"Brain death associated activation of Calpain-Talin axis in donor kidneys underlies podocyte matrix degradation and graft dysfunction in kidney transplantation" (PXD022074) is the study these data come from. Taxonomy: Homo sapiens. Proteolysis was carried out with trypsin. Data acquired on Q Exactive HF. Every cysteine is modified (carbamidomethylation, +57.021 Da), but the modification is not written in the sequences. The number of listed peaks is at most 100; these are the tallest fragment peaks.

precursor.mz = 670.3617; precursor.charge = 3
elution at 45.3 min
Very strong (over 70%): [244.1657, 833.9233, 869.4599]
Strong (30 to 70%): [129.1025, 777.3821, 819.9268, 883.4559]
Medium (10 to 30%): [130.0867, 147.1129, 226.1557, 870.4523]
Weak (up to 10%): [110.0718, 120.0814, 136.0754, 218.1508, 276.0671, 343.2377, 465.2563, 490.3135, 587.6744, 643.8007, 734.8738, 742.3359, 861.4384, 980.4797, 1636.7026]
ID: unidentified